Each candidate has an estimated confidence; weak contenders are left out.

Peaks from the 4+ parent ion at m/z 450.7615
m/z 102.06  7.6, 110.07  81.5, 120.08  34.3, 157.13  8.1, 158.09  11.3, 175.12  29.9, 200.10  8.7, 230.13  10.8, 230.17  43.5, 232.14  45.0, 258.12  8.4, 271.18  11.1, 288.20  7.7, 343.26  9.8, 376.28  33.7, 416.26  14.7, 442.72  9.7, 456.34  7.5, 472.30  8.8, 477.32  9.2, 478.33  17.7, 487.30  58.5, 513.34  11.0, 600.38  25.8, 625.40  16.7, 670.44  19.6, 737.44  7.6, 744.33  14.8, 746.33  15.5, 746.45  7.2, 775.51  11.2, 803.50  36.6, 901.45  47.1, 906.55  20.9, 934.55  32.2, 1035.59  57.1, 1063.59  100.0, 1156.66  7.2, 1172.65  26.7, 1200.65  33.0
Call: (+229.16)-ESK(+229.16)MEHLAQLR (confidence 99%)
Modified residues: a TMT 6/10/11-plex tag on the N-terminus and a TMT 6/10/11-plex tag on K3
Elemental formula: C72[13C]8H136N20[15N]2O22S
Bond coverage: 8 of 10
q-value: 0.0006
Neutral mass: 1799.017 Da
Fragment matches:
m/z 102.06  7.6 immonium E, 110.07  81.5 immonium H, 120.08  34.3 unassigned, 157.13  8.1 unassigned, 158.09  11.3 y1-NH3, 175.12  29.9 y1, 200.10  8.7 internal AQ, 230.13  10.8 unassigned, 230.17  43.5 cleaved tag, 232.14  45.0 unassigned, 258.12  8.4 unassigned, 271.18  11.1 y2-NH3, 288.20  7.7 y2, 343.26  9.8 unassigned, 376.28  33.7 unassigned, 416.26  14.7 y3, 442.72  9.7 unassigned, 456.34  7.5 unassigned, 472.30  8.8 unassigned, 477.32  9.2 unassigned, 478.33  17.7 unassigned, 487.30  58.5 y4, 513.34  11.0 unassigned, 600.38  25.8 y5, 625.40  16.7 unassigned, 670.44  19.6 unassigned, 737.44  7.6 y6, 744.33  14.8 unassigned, 746.33  15.5 unassigned, 746.45  7.2 unassigned, 775.51  11.2 a3, 803.50  36.6 b3, 901.45  47.1 unassigned, 906.55  20.9 a4, 934.55  32.2 b4, 1035.59  57.1 a5, 1063.59  100.0 b5, 1156.66  7.2 unassigned, 1172.65  26.7 a6, 1200.65  33.0 b6

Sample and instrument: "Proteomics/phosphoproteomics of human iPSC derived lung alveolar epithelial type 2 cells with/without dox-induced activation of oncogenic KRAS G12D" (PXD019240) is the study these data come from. This sample is of Homo sapiens origin. Conditions of this sample: strain: iPSC line with NKX2-1 GFP and SFTPC tdTomato reporters; material: iPSC-derived alveolar epithelial type 2 cells; genotype: doxycycline-inducible KRAS G12D in AAVS1; extract: whole proteome; tmt mix: doxycycline vs vehicle. The digesting enzyme was trypsin. Analysis was carried out on Q Exactive HF-X. Peaks come from MaxQuant's processed lists, in which most multiply charged fragments are given as 1+.